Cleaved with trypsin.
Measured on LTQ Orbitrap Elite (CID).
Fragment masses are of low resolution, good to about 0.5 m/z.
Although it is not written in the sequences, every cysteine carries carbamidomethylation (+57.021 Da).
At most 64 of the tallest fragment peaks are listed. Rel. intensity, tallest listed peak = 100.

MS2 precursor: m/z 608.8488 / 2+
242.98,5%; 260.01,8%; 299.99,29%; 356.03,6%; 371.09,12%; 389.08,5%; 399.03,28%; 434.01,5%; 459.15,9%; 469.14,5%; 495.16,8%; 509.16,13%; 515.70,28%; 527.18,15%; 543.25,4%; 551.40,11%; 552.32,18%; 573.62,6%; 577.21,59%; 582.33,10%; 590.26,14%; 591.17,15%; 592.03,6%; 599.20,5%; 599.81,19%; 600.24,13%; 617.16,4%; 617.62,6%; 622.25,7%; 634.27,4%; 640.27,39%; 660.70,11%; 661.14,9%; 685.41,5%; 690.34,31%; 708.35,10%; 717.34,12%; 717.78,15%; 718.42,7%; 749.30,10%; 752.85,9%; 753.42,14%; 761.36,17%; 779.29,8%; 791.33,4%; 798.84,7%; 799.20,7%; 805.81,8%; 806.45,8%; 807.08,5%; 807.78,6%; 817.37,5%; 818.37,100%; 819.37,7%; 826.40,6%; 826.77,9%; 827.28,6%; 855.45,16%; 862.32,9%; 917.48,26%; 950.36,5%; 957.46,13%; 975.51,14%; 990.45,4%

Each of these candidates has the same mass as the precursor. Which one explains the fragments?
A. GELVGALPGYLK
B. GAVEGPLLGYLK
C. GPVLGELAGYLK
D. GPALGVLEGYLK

The answer is A. Ion types: b and y; matched: 13 for A, 3 for B, 3 for C and 3 for D.

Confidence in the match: near certain, 99%
Identified fragments: 242.98 is y2-17; 260.01 is y2; 299.99 is b3; 371.09 is a4; 399.03 is b4; 459.15 is y9^2; 509.16 is b6-18; 515.70 is y10^2; 527.18 is b6; 577.21 is y5; 599.81 is precursor-18^2; 622.25 is b7-18; 640.27 is b7; 690.34 is y6; 761.36 is y7; 818.37 is y8; 819.37 is y8 iso1; 917.48 is y9; 957.46 is b10